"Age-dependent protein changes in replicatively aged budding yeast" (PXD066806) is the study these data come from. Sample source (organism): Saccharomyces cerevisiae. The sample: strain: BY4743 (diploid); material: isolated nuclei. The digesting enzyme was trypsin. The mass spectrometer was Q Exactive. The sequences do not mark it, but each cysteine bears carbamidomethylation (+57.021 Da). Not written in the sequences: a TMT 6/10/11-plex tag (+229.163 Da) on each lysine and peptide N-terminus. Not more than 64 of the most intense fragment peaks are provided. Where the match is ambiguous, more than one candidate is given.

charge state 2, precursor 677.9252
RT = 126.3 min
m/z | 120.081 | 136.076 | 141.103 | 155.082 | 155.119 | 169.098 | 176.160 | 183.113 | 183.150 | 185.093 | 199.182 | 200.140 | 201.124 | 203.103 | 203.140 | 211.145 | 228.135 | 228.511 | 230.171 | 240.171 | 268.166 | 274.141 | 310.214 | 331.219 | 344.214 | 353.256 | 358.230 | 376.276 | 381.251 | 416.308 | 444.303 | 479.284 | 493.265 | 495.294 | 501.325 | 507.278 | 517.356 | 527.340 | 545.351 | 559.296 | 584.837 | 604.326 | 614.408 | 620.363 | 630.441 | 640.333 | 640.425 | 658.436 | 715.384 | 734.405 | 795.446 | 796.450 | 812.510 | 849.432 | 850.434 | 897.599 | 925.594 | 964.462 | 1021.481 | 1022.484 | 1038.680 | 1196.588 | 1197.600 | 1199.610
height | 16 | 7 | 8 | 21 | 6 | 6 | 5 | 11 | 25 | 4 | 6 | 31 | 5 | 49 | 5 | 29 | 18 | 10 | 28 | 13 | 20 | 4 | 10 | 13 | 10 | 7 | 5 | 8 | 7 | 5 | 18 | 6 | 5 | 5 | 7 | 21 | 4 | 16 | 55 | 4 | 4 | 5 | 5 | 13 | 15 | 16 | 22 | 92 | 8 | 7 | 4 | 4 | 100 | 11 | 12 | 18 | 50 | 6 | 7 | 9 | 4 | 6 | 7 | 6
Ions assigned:
y_2	203.14
b_1	331.22
b_2	444.30
b_3	545.35
b_4	658.44
b_6	812.51
b_7	925.59
b_8	1038.68
b_3-H2O	527.34
b_4-H2O	640.43
a_2	416.31
a_3	517.36
a_4	630.44
a_7	897.60
PG internal	155.08
LP-CO internal	183.15
IN-CO internal	200.14
LP internal	211.15
IN internal	228.14
LPG internal	268.17
LPGL internal	381.25
PGLIN internal	495.29
cleaved tag	230.17
Top hit: TITLPGLINIA
Confidence: very high
Precursor mass error: -5.6 ppm
Share of listed intensity explained: 63%
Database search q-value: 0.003
Protein match: Multifunctional protein URA2 (URA2, P07259)
Protein positions: 1504-1514
Measured neutral mass: 1353.836 Da
Cleavage: one end was not made by the enzyme
Order taken from the database: P5-G6, I10-A11